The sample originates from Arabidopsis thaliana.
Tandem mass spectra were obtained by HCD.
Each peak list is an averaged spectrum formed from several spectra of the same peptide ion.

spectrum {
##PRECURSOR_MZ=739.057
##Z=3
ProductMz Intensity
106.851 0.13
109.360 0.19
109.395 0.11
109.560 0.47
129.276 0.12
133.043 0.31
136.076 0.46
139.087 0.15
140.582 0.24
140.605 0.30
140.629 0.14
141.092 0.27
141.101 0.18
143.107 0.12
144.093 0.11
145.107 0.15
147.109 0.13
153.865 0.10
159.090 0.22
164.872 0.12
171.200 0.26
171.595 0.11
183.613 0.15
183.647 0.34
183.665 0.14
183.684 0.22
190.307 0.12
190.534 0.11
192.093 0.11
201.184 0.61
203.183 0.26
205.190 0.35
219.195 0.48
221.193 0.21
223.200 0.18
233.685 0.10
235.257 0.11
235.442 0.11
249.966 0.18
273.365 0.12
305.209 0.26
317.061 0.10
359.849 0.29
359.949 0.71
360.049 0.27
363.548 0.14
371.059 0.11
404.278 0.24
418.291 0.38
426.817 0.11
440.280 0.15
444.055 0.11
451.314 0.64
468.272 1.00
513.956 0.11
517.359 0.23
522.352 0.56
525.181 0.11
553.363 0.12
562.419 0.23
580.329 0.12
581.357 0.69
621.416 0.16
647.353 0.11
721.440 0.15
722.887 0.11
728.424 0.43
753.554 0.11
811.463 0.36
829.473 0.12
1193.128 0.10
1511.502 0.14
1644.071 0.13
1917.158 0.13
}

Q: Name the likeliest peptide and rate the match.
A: (itraq8)-YIFTIDDDC(cam)FVAK(itraq8)
Estimated probability: 0.99
Runners-up: none found

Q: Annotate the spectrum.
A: {"133.043": "imm. C(cam)", "136.076": "imm. Y", "305.209": "cleaved tag", "440.280": "a1", "451.314": "y1", "468.272": "b1", "522.352": "y2", "553.363": "a2", "581.357": "b2", "621.416": "y3", "728.424": "b3", "811.463": "b4-H2O", "829.473": "b4"}

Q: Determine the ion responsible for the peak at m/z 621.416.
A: The signal at m/z 621.416 is annotated y3: the last 3 residues (VAK), charge 1+.

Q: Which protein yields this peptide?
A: UDP-arabinopyranose mutase 2 (RGP2, Q9LFW1), residues 105 to 117; number of other genes with the same peptide: 1.

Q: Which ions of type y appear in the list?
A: y1, y2 and y3.

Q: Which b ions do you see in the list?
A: b1, b2, b3 and b4.